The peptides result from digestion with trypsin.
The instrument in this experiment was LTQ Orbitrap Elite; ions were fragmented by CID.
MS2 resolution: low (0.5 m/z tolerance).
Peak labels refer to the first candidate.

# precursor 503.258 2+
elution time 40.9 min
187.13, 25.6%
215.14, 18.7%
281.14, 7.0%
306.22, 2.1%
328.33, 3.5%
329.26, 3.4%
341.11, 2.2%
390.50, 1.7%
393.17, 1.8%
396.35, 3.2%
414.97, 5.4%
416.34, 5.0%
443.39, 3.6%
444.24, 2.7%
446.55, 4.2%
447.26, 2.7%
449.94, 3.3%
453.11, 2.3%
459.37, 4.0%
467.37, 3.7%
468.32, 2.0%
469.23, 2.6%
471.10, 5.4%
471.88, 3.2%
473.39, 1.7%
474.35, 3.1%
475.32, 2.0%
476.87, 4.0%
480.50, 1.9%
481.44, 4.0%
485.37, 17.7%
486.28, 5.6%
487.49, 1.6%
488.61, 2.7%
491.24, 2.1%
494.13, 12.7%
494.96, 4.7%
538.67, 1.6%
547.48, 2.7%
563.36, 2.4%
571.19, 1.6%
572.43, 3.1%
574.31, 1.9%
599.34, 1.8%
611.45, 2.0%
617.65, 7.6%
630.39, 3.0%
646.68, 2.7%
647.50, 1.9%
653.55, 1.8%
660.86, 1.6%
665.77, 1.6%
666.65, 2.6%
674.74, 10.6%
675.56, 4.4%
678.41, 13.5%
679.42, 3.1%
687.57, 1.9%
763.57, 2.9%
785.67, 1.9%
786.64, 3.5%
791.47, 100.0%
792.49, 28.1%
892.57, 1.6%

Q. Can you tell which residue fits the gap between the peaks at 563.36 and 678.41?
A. The two peaks differ by 115.05; this matches aspartate (D), residue mass 115.03.

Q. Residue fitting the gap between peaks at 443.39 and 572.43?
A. Spacing 129.04 -> glutamate (E), residue mass 129.04.

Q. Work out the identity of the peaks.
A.
  563.36 y5
  678.41 y6
  791.47 y7
  215.14 b2
  328.33 b3
  443.39 b4
  572.43 b5
  416.34 y4-H2O
  187.13 a2
  494.13 precursor-H2O 2+
  679.42 y6 isotope
  792.49 y7 isotope

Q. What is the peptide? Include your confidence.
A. TILDEATDK
Conf.: 95%

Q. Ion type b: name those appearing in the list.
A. b2, b3, b4 and b5.

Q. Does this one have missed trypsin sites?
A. None were missed.